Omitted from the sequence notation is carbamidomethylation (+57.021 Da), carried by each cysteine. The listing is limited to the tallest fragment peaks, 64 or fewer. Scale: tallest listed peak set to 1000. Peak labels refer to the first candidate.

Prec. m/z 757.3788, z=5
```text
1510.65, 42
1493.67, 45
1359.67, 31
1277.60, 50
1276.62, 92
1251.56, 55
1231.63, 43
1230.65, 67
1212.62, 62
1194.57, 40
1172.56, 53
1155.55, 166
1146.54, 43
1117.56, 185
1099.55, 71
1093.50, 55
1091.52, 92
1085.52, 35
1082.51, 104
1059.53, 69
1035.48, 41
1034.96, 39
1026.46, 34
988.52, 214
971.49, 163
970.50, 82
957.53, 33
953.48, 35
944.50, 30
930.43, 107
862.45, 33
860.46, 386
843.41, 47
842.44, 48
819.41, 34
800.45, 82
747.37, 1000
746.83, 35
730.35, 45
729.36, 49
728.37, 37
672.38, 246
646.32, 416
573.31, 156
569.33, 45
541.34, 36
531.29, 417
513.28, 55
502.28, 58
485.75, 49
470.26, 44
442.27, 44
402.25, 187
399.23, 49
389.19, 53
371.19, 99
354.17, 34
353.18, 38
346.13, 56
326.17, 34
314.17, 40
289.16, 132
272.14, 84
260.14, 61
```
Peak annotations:
260.14	b2
272.14	y2-NH3
289.16	y2
314.17	internal ELA
346.13	internal TDE
353.18	internal QIE-H2O
371.19	internal QIE
389.19	b3
402.25	y3
442.27	internal KELA
485.75	y8-H2O 2+
502.28	b4
513.28	y4-H2O
531.29	y4
573.31	b5
646.32	y5
672.38	b6
728.37	y12-NH3 2+
729.36	y6-H2O
730.35	y6-NH3
747.37	y6
800.45	b7
842.44	y7-H2O
860.46	y7
944.50	b9
970.50	y8-H2O
971.49	y8-NH3
988.52	y8
1026.46	b20-NH3 2+
1059.53	b10
1082.51	b21-H2O 2+
1091.52	b21 2+
1117.56	y9
1146.54	b22-H2O 2+
1155.55	b22 2+
1230.65	y10
1276.62	b24 2+
1359.67	y11
Best hit: MKELAVQSGN[+0.9840]GTYSDADRGSIQIEIEQLTDEINR at M+1
Match confidence: secure
Could also be: n/a
Modified residues: deamidation on N10; Theoretical neutral mass: 3780.8112 Da; Intensity explained: 81%; Cleavages seen: 20 of 33; Precursor neutral mass: 3781.858 Da (M+1 peak); Order taken from the database: M1-K2, S8-G9, G11-I21, N33-R34

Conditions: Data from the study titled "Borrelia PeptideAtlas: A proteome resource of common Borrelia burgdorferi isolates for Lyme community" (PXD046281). Species sampled: Borreliella burgdorferi. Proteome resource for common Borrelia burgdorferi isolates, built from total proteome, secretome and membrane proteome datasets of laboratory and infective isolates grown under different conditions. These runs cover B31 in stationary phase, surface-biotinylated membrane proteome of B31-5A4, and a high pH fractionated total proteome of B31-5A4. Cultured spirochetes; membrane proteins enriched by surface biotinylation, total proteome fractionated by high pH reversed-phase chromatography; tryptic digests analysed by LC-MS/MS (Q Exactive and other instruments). Sample details: strain: B31; time: stationary phase; method: Q Exactive.